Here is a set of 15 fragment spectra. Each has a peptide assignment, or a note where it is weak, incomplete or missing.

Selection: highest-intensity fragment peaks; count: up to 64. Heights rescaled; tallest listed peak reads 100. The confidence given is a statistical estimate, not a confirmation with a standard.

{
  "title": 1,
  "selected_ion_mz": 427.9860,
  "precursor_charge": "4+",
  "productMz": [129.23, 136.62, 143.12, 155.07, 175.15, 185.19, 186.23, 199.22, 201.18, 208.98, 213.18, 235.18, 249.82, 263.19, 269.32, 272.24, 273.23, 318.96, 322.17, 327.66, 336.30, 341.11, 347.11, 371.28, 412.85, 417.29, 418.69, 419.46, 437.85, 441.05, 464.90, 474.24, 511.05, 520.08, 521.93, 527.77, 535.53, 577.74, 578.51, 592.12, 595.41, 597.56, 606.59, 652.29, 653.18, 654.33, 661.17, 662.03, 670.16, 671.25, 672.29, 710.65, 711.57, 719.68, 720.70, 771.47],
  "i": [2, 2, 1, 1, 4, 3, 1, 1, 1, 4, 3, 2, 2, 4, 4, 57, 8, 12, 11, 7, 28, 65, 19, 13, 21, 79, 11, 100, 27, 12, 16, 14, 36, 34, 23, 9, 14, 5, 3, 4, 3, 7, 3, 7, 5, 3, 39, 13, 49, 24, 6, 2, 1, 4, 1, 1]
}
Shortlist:
- KGEKDIPGLTDTT[-18.0106]VPR	35%
- KGEKDIPGLTDT[-18.0106]TVPR	35%
- KGEKDIPGLT[-18.0106]DTTVPR	15%
- KGEKDIPGLTD[-18.0106]TTVPR	5%
Explained peaks for the leading candidate:
136.62 y(2)++
175.15 y(1)
272.24 y(2)
336.30 b(6)++
371.28 y(3)
419.46 b(12)+++
520.08 y(10)++ or b(10)++
527.77 y(15)+++
577.74 b(11)++
652.29 y(6)-H2O
670.16 y(6) or b(13)++
719.68 b(14)++

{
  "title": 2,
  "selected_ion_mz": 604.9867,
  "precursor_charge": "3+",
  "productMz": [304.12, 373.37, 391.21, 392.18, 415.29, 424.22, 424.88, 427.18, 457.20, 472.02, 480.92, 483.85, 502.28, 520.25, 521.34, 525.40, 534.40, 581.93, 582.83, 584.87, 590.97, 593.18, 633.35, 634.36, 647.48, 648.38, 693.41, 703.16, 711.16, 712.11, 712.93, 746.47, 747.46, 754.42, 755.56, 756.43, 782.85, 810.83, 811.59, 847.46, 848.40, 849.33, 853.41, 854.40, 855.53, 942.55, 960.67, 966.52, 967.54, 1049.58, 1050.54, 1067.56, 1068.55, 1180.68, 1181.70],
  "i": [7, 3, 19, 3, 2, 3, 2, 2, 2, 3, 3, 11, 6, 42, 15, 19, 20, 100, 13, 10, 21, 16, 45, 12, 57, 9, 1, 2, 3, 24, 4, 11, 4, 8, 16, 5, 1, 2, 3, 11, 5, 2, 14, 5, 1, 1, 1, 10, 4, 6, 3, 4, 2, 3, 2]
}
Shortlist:
- [+43.0058]-GPVREGDVLTLLESER	65%
Explained peaks:
304.12 y(2)
391.21 y(3)
392.18 y(3) M+1
424.22 y(7)++
427.18 b(8)++
480.92 y(8)++
483.85 b(9)++
502.28 y(4)-H2O
520.25 y(4)
521.34 y(4) M+1
525.40 b(10)-H2O++
534.40 b(10)++
581.93 b(11)-H2O++
590.97 b(11)++
633.35 y(5)
634.36 y(5) M+1
647.48 b(12)++
712.11 b(13)++
746.47 y(6)
747.46 y(6) M+1
754.42 b(7)
755.56 b(14)++
847.46 y(7)
848.40 y(7) M+1
853.41 b(8)
854.40 b(8) M+1
966.52 b(9)
967.54 b(9) M+1
1049.58 b(10)-H2O
1067.56 b(10)
1068.55 b(10) M+1
1180.68 b(11)
1181.70 b(11) M+1

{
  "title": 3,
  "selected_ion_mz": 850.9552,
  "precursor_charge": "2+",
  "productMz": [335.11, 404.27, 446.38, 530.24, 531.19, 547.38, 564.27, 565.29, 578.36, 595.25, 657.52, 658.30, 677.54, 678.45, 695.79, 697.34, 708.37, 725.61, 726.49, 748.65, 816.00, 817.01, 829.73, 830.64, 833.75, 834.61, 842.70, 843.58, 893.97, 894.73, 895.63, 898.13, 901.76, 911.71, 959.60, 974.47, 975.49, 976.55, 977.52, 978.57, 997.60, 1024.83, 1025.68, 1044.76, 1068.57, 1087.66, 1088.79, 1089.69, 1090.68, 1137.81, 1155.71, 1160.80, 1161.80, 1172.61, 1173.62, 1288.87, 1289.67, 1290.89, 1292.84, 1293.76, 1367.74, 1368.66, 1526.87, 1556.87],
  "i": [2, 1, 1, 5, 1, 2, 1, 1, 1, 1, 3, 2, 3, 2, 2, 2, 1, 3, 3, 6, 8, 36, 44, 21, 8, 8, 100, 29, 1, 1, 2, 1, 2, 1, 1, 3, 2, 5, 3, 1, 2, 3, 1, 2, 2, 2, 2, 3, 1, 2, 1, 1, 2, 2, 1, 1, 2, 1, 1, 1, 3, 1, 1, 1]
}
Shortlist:
- [+43.0058]-RVNQAIWLLC[+57.0215]TGAR	65%
Explained peaks:
677.54 y(6)
725.61 b(6)
976.55 y(8)
977.52 y(8) M+1
1024.83 b(8)
1025.68 b(8) M+1
1089.69 y(9)
1090.68 y(9) M+1
1137.81 b(9)

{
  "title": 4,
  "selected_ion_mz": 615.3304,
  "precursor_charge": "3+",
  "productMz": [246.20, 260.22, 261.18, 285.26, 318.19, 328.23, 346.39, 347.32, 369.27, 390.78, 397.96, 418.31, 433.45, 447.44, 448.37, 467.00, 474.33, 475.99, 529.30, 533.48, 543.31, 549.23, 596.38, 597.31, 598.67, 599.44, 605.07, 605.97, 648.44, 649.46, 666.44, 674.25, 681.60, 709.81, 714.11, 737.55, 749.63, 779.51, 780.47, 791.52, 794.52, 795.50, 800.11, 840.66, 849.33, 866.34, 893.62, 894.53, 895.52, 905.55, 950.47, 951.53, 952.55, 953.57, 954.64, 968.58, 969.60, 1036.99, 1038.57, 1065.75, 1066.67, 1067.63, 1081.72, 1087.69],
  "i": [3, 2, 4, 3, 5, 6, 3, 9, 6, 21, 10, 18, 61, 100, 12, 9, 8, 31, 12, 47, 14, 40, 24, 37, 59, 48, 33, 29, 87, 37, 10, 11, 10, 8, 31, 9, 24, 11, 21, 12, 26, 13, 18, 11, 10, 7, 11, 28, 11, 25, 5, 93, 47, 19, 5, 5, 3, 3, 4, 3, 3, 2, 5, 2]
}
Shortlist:
- LN[+0.9840]RLPAAGVGDMVMATVK	85%
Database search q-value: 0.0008; Organism: Homo sapiens
Explained peaks:
246.20 y(2)
347.32 y(3)
369.27 b(7)++
397.96 b(8)++
418.31 y(4)
447.44 b(9)++
467.00 b(10)-H2O++
475.99 b(10)++
533.48 b(11)++
549.23 y(5)
598.67 b(12)++
648.44 y(6)
649.46 y(6) M+1
666.44 b(6)
674.25 y(14)++
714.11 b(14)++
737.55 b(7)
749.63 b(15)++
779.51 y(7)
794.52 b(8)
795.50 b(8) M+1
800.11 b(16)++
840.66 b(17)-H2O++
849.33 b(17)++
893.62 b(9)
894.53 y(8)
895.52 y(8) M+1
950.47 b(10)
951.53 y(9)
952.55 y(9) M+1
1065.75 b(11)

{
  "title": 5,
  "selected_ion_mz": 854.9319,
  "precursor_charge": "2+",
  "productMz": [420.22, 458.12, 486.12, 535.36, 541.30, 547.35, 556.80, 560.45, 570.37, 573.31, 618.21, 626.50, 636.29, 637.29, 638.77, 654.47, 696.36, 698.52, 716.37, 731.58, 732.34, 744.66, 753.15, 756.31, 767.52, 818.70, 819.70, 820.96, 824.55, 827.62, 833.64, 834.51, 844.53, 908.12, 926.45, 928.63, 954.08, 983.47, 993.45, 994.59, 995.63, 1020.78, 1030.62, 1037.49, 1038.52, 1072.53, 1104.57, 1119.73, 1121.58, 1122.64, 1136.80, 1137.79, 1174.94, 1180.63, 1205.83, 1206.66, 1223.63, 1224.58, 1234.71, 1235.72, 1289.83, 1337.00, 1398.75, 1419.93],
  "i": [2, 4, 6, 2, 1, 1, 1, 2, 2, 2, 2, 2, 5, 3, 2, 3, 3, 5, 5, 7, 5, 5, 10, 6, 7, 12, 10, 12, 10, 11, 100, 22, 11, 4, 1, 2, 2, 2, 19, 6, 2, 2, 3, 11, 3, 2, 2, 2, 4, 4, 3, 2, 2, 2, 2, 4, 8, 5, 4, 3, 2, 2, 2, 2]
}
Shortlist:
- FGPALSVK[+43.0058]VMTDESGK	80%
Explained peaks:
420.22 y(4)
573.31 b(6)
618.21 y(6)-H2O
636.29 y(6)
637.29 y(6) M+1
654.47 b(7)-H2O
753.15 y(14)++
1037.49 y(9)
1038.52 y(9) M+1
1206.66 y(11)-NH3
1223.63 y(11)
1224.58 y(11) M+1

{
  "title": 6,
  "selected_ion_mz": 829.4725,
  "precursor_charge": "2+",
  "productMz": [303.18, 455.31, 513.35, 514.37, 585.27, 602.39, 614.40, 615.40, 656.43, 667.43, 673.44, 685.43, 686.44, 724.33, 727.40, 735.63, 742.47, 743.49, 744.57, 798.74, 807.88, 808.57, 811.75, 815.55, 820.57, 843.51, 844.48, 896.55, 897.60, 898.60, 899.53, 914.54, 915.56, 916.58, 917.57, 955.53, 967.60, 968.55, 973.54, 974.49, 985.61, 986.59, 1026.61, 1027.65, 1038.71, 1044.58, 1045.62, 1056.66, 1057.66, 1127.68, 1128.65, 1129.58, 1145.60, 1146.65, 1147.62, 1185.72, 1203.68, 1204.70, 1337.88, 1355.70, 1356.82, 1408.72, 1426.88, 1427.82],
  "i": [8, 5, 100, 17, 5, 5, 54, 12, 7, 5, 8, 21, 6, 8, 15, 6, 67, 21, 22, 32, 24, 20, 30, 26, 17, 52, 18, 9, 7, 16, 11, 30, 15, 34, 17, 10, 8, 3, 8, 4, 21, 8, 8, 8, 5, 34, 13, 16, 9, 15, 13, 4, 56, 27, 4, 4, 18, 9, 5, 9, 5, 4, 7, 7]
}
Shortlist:
- AVLK[+43.0058]FAAATGATPIAGR	90%
Explained peaks:
303.18 y(3)
455.31 b(4)
513.35 y(5)
514.37 y(5) M+1
585.27 b(5)-NH3
602.39 b(5)
614.40 y(6)
615.40 y(6) M+1
656.43 b(6)-NH3
667.43 y(7)-H2O
673.44 b(6)
685.43 y(7)
686.44 y(7) M+1
724.33 y(8)-H2O
727.40 b(7)-NH3
735.63 y(15)-H2O++
742.47 y(8)
743.49 y(8) M+1
744.57 b(7) or y(15)++
815.55 b(8)
820.57 parent-H2O++
843.51 y(9)
844.48 y(9) M+1
896.55 y(10)-H2O
898.60 b(9)-H2O
914.54 y(10)
915.56 y(10) M+1
916.58 b(9)
917.57 b(9) M+1
955.53 b(10)-H2O
967.60 y(11)-H2O
973.54 b(10)
974.49 b(10) M+1
985.61 y(11)
986.59 y(11) M+1
1026.61 b(11)-H2O
1038.71 y(12)-H2O
1044.58 b(11)
1045.62 b(11) M+1
1056.66 y(12)
1057.66 y(12) M+1
1127.68 b(12)-H2O
1145.60 b(12)
1146.65 b(12) M+1
1185.72 y(13)-H2O
1203.68 y(13)
1204.70 y(13) M+1
1337.88 b(14)-H2O
1355.70 b(14)
1408.72 b(15)-H2O
1426.88 b(15)
1427.82 b(15) M+1

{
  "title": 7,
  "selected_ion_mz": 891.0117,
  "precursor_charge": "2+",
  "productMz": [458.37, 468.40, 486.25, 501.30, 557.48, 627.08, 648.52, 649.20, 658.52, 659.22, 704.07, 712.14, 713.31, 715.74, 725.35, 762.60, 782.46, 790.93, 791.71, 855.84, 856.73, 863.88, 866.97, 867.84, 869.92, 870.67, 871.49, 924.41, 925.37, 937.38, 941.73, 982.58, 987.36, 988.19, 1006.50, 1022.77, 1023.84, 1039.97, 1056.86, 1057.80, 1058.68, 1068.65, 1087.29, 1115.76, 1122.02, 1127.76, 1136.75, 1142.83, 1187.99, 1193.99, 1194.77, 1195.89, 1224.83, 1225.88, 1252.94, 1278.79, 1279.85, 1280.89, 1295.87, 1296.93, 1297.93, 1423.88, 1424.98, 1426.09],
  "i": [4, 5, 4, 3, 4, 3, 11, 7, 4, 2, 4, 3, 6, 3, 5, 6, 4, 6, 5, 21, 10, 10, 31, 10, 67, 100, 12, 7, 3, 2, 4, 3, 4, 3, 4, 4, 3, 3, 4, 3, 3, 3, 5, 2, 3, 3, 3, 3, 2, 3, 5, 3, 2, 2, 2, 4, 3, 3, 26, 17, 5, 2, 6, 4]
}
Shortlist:
- TVGVEPAADGK[+43.0058]GVVVVIK	80%
Explained peaks:
468.40 b(5)-H2O
486.25 b(5)
557.48 y(5)
648.52 y(13)++
725.35 b(8)
941.73 y(9)
1068.65 b(11)
1127.76 y(11)
1224.83 b(13)
1225.88 b(13) M+1
1278.79 y(13)-NH3
1279.85 y(13)-NH3 M+1
1295.87 y(13)
1296.93 y(13) M+1
1424.98 y(14)
1426.09 y(14) M+1

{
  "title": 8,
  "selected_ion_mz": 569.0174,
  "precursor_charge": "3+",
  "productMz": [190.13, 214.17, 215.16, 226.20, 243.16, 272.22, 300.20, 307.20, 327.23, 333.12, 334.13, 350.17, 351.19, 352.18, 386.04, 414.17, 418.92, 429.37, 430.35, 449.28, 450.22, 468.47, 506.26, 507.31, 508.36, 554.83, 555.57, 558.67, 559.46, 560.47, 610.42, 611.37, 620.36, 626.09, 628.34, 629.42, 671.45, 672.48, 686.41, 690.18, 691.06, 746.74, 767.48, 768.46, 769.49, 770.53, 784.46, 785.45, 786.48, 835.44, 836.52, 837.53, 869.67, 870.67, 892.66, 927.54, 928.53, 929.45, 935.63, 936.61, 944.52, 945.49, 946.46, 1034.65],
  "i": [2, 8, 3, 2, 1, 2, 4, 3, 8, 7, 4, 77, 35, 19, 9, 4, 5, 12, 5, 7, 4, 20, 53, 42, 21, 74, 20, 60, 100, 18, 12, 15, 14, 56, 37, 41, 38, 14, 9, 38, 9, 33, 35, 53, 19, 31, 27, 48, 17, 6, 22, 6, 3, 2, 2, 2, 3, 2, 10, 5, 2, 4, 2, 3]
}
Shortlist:
- [+43.0058]-GLLKPGLNVVLEGPKK	80%
Explained peaks:
214.17 b(2)
327.23 b(3)
386.04 y(7)++
418.92 b(8)++
429.37 y(4)
468.47 b(9)++
626.09 y(12)++
671.45 y(6)
672.48 y(6) M+1
690.18 y(13)++
746.74 y(14)++
770.53 y(7)
836.52 b(8)
837.53 b(8) M+1
869.67 y(8)
935.63 b(9)
936.61 b(9) M+1
1034.65 b(10)

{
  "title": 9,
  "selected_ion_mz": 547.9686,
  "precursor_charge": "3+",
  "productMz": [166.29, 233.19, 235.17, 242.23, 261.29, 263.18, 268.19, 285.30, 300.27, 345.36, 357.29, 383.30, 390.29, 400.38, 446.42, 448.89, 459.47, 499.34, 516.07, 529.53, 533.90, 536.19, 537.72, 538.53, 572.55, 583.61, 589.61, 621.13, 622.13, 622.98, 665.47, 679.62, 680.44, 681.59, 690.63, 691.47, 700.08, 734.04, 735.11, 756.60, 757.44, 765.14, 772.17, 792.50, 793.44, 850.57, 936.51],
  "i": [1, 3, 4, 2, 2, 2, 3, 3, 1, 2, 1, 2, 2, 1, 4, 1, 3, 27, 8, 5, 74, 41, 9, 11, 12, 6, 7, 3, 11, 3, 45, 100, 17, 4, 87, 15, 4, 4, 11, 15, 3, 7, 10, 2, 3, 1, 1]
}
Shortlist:
- [+43.0058]-LKDVLLQVDDERR	60%
- LK[+43.0058]DVLLQVDDERR	30%
Organism: Homo sapiens
Explained peaks for the leading candidate:
268.19 b(2)-NH3
285.30 b(2)
459.47 y(7)++
499.34 b(4)
516.07 y(8)++
533.90 b(9)++
572.55 y(9)++
622.13 y(10)++
679.62 y(11)++
690.63 y(5)
691.47 y(5) M+1

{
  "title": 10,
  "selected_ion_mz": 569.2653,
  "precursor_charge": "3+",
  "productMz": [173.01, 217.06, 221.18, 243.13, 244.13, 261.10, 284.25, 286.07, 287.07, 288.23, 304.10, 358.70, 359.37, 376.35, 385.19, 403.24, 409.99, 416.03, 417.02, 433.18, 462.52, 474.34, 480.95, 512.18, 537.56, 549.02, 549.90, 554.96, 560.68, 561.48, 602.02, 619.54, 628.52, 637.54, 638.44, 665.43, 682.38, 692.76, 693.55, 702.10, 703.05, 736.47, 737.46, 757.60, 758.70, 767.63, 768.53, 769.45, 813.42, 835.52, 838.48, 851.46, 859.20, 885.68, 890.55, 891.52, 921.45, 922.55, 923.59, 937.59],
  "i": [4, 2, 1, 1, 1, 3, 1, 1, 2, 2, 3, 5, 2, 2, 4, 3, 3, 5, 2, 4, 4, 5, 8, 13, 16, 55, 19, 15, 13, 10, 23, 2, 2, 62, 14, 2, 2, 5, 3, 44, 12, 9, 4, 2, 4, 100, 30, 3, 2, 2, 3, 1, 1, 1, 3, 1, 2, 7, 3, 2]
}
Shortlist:
- [+43.0058]-EMEAELEDERKQR	85%
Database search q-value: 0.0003
Explained peaks:
173.01 b(1)
304.10 b(2)
433.18 b(3)
480.95 y(7)++
512.18 y(12)+++
537.56 y(8)++
560.68 b(9)++
602.02 y(9)++
637.54 y(10)++
702.10 y(11)++
767.63 y(12)++

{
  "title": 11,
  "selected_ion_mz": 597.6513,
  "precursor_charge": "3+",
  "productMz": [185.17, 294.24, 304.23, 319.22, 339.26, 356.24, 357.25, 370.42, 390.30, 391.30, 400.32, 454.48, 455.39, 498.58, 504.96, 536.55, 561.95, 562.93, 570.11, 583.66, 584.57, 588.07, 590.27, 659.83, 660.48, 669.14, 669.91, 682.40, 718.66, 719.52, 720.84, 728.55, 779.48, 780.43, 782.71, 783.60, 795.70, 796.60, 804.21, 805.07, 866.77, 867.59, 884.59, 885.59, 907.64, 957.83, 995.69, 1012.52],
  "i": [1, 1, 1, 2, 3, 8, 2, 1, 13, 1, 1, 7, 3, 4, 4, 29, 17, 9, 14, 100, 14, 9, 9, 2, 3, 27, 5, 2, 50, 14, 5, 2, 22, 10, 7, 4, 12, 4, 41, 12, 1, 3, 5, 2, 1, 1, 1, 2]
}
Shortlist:
- [+43.0058]-AIKVEQATKPSFESGR	45%
- AIK[+43.0058]VEQATKPSFESGR	40%
Explained peaks for the leading candidate:
339.26 b(3)-NH3
356.24 b(3)
357.25 b(3) M+1
390.30 y(7)++
454.48 y(8)++
504.96 y(9)++
590.27 b(11)-H2O++ or b(11)-NH3++
669.14 y(12)++
682.40 y(6)
718.66 y(13)++
779.48 y(7)
782.71 y(14)++
867.59 b(8)-NH3
884.59 b(8)
885.59 b(8) M+1
907.64 y(8)

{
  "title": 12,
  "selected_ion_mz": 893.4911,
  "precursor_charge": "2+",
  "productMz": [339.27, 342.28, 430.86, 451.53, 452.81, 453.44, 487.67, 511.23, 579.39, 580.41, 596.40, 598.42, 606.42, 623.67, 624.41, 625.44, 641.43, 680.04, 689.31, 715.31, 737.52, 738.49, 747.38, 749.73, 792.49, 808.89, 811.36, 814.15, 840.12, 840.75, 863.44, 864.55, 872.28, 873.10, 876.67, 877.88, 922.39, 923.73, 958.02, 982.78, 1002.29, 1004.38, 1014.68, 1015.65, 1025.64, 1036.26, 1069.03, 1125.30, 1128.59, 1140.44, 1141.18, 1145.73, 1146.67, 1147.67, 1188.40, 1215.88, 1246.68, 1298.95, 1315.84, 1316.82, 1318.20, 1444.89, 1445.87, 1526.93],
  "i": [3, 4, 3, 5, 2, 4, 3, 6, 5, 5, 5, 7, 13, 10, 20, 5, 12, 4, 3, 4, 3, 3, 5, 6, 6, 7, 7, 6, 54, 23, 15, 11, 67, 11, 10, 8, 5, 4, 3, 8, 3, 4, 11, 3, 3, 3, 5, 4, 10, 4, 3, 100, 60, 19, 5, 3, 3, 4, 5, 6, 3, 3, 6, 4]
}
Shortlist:
- [+43.0058]-GLKEGIPALDNFLDKL	70%
- GLK[+43.0058]EGIPALDNFLDKL	15%
Explained peaks for the leading candidate:
342.28 b(3)
453.44 b(4)-H2O
511.23 b(5)-NH3
623.67 b(6)-H2O
624.41 b(6)-NH3
625.44 b(6)-NH3 M+1
641.43 b(6)
738.49 b(7)
792.49 b(8)-NH3
1128.59 y(10)-NH3
1145.73 y(10)
1146.67 y(10) M+1
1315.84 y(12)
1444.89 y(13)
1526.93 b(14)

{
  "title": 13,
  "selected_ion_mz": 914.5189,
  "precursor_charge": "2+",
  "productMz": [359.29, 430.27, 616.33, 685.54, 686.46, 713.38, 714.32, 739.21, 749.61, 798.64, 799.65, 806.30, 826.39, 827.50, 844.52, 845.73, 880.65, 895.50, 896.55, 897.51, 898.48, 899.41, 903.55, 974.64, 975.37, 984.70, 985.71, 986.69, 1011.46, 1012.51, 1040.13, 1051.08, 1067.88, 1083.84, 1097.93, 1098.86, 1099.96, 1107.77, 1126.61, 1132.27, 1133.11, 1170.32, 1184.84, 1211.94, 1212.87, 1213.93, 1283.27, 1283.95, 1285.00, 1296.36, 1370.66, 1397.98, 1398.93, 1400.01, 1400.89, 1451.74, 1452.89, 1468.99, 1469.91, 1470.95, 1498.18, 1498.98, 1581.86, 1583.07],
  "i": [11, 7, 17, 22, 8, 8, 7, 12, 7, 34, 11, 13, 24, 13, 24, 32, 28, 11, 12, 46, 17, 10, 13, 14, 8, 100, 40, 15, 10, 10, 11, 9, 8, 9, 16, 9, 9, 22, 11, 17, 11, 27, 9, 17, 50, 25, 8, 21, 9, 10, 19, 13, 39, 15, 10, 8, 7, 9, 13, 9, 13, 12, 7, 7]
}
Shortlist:
- GC[+57.0215]IVDAN[+0.9840]LSVLNLVIVK	98%
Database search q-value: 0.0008
Explained peaks:
359.29 y(3)
430.27 b(4)
616.33 b(6)
685.54 y(6)
686.46 y(6) M+1
713.38 b(7)-H2O
749.61 y(14)++
798.64 y(7)
799.65 y(7) M+1
806.30 y(15)++
826.39 b(8)-H2O
844.52 b(8)
880.65 y(8)-NH3
897.51 y(8)
898.48 y(8) M+1
903.55 a(9)
984.70 y(9)
985.71 y(9) M+1
1097.93 y(10)
1098.86 y(10) M+1
1126.61 b(11)-NH3
1212.87 y(11)
1213.93 y(11) M+1
1283.95 y(12)
1285.00 y(12) M+1
1370.66 b(13)
1398.93 y(13)
1400.01 y(13) M+1
1469.91 b(14)
1470.95 b(14) M+1

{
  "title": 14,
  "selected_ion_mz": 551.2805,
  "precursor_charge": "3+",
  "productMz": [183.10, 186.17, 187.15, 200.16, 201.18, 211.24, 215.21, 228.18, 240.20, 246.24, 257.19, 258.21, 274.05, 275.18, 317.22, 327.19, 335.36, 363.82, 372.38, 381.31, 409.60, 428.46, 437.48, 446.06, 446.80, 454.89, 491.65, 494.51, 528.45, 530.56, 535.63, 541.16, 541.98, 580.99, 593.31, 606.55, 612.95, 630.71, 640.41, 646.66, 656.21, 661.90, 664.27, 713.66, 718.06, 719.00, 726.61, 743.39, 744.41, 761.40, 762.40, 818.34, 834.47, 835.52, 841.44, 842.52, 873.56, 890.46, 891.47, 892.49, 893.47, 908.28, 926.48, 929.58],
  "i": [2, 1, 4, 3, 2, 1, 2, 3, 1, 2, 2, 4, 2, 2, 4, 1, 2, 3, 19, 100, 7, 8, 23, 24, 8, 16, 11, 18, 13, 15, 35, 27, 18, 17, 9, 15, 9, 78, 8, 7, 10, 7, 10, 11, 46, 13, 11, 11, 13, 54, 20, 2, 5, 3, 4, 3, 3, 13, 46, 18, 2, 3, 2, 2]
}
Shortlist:
- [+57.0215]-MKLNISFPATGC[+57.0215]QK	60%
- MK[+57.0215]LNISFPATGC[+57.0215]QK	10%
Explained peaks for the leading candidate:
258.21 y(2)-NH3
317.22 b(2)
381.31 y(7)++
437.48 b(7)-H2O++
454.89 y(8)++
530.56 b(9)++
580.99 b(10)++
593.31 y(5)
640.41 b(5)-NH3
664.27 y(6)
743.39 y(7)-H2O
744.41 b(6)
761.40 y(7)
762.40 y(7) M+1
873.56 b(7)-H2O
890.46 y(8)-H2O
891.47 b(7)
892.49 b(7) M+1
908.28 y(8)

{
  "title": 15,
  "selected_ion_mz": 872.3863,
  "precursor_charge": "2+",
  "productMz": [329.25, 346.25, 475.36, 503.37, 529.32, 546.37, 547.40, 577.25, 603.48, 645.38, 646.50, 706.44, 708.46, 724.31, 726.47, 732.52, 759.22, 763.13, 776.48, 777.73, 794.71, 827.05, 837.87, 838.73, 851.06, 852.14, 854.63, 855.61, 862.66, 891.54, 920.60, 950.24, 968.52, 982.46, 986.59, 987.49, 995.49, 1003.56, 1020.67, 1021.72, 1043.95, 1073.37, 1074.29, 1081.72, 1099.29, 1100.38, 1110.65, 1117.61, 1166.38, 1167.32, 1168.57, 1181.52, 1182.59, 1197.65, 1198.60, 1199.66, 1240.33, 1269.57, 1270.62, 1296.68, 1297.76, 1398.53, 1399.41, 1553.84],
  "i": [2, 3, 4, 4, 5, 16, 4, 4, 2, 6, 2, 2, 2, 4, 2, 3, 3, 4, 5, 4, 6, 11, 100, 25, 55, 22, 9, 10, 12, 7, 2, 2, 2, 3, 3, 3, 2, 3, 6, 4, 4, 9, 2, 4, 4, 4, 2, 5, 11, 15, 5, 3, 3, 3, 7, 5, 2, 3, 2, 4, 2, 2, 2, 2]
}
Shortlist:
- FNADEFEDMVAEK[+43.0058]R	90%
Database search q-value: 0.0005
Explained peaks:
329.25 y(2)-NH3
346.25 y(2)
475.36 y(3)
529.32 y(4)-NH3
546.37 y(4)
547.40 y(4) M+1
577.25 b(5)
645.38 y(5)
646.50 y(5) M+1
724.31 b(6)
776.48 y(6)
891.54 y(7)
968.52 b(8)
1003.56 y(8)-NH3
1020.67 y(8)
1021.72 y(8) M+1
1181.52 b(10)-NH3
1182.59 b(10)-NH3 M+1
1198.60 b(10)
1199.66 b(10) M+1
1269.57 b(11)
1270.62 b(11) M+1
1296.68 y(10)
1297.76 y(10) M+1
1398.53 b(12)
1399.41 b(12) M+1

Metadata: The study's record names Homo sapiens and Mus musculus. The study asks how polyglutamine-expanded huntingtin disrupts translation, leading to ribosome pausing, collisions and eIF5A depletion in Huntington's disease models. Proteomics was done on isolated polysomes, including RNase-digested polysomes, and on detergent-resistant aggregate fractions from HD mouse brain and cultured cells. Digestion was done with trypsin. Fragment tolerance: 0.5 m/z.